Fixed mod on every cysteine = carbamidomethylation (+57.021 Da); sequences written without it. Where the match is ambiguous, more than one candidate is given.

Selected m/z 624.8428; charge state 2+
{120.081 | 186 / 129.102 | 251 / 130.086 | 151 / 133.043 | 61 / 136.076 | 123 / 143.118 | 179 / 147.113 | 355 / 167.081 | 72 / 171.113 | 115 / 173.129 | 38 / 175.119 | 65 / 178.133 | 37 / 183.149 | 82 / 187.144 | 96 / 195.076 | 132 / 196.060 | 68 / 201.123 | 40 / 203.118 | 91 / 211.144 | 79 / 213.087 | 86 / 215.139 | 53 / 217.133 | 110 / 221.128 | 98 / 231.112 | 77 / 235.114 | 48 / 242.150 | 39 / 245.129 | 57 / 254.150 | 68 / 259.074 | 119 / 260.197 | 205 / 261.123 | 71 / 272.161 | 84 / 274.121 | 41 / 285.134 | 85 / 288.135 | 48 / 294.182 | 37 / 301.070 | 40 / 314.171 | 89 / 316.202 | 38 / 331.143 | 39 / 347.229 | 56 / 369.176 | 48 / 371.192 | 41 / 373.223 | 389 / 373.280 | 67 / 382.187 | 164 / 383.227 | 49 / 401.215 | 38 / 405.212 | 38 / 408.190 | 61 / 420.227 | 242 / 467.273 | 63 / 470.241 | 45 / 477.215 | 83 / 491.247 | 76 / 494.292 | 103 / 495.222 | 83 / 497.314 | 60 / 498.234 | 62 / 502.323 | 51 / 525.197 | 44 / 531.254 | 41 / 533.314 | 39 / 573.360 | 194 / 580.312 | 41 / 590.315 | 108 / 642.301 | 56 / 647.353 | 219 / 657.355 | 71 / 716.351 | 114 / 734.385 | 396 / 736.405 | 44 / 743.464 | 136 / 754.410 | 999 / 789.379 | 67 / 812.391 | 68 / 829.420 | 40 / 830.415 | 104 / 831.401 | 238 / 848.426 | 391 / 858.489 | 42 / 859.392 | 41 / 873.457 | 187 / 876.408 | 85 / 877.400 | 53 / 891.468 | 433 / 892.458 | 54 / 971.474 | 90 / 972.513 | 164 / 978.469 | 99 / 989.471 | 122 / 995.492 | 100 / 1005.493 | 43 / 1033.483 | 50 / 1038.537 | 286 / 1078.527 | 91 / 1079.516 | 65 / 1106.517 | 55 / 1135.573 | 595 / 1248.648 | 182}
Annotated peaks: immonium F = 120.08, y1-H2O = 129.10, y1-NH3 = 130.09, immonium Y = 136.08, y1 = 147.11, a2 = 183.15, b2 = 211.14, y2 = 260.20, y3 = 347.23, PFH internal = 382.19, PYF internal = 408.19, y4 = 494.29, PYFS internal = 495.22, PFHPY internal = 642.30, y5 = 657.36, y6-H2O = 736.41, y6 = 754.41, y7-H2O = 873.46, y7 = 891.47, b8-H2O = 971.47, b8 = 989.47, y8 = 1038.54, y9 = 1135.57
Proposed peptide: IPFHPYFSIK, probability 0.99
Elemental formula: C64H89N13O13; Calculated monoisotopic mass: 1247.6703 Da; Precursor mass error: +0.6 ppm; From protein: Cytochrome b (cytb, Q6IT25); Observed mass: 1247.671 Da; Stretches of unproven order: none

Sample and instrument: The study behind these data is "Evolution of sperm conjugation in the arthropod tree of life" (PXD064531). Sample conditions: organism: Cuerna striata; material: spermatostyles (pooled from several males); extract: SDS-PAGE gel slice, in-gel tryptic digest; fraction: gel slice 4. Digestion was done with trypsin. Acquired on Orbitrap Fusion Lumos.